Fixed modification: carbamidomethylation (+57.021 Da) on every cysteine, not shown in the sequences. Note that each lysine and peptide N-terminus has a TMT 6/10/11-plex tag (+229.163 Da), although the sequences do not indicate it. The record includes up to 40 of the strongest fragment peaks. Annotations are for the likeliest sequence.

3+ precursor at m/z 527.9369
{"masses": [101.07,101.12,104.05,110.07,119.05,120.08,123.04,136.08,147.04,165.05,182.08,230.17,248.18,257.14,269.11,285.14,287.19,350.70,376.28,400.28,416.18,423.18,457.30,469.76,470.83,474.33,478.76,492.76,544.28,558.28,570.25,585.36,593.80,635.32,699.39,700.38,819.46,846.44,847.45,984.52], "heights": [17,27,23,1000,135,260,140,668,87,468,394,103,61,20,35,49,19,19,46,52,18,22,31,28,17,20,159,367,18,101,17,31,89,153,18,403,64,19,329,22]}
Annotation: y1 +Y = 182.08, b1 +G = 287.19, b2 +L = 400.28, b3 +G = 457.30, b4 +Q = 585.36, b5 +D = 700.38, b6 +F = 847.45, b7 +H = 984.52, b7^2+ = 492.76, b8^2+ +M = 558.28, b9^2+ +A = 593.80, b10-H2O^2+ = 635.32, a6 = 819.46, internal FH-CO = 257.14, internal HM = 269.11, internal FH = 285.14, internal FHM = 416.18, imm Q = 101.07, imm M = 104.05, imm H = 110.07, imm F = 120.08, imm Y = 136.08, cleaved tag = 230.17
Possible identities:
* GLGQDFHMATLY: almost certain
Modifications: only the fixed ones
Chemical formula: C69[13C]4H109N16[15N]O20S
Mass error: +1.8 ppm
Intensity explained: 77%
Backbone bonds with an ion: 10 of 11
Order not shown by the fragments: T10-L11

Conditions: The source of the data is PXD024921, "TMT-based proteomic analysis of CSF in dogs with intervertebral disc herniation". Sample origin: Canis lupus familiaris. Digestion was done with trypsin. MS instrument: Q Exactive Plus.